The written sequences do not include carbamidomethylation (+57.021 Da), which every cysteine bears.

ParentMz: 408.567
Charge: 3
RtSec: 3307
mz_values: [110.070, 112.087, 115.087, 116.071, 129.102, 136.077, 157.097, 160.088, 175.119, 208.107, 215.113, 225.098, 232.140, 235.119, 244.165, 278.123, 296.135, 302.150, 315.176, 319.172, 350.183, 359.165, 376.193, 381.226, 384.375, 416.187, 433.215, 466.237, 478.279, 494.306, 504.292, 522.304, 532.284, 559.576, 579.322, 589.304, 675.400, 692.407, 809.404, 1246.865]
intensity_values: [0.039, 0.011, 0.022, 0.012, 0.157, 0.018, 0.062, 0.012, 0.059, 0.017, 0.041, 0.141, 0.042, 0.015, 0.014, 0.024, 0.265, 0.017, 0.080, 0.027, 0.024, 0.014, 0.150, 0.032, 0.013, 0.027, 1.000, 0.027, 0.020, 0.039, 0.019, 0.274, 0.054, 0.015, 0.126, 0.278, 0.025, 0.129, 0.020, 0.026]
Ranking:
1. SHALLIGVGGSGR, 0.99
Calculated mass: 1222.6782 Da
Intensity explained: 85%
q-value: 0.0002
Protein's organism: Drosophila melanogaster
Observed mass: 1222.679 Da
Residues the ladder does not order: S1-H2
Explained peaks: y1 = 175.119 | y2 = 232.140 | y3 = 319.172 | y3²⁺ = 160.088 | y4 = 376.193 | y5 = 433.215 | y6 = 532.284 | y7 = 589.304 | b2 = 225.098 | b3 = 296.135 | b5 = 522.304 | b7 = 692.407 | y2-NH3 = 215.113 | y4-NH3 = 359.165 | y5-NH3 = 416.187 | y5-H2O²⁺ = 208.107 | b3-H2O = 278.123 | b5-H2O = 504.292 | a5 = 494.306 | internal GV-CO = 129.102 | internal GV = 157.097 | imm H = 110.070 | imm R-NH3 = 112.087

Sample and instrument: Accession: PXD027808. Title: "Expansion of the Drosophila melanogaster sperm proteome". Organism(s): Drosophila melanogaster. Recorded for this sample: strain: w1118; material: sperm from seminal vesicles; time: 7 days old; medium: cornmeal medium. The sample was digested using trypsin. The peptides were measured on Q Exactive.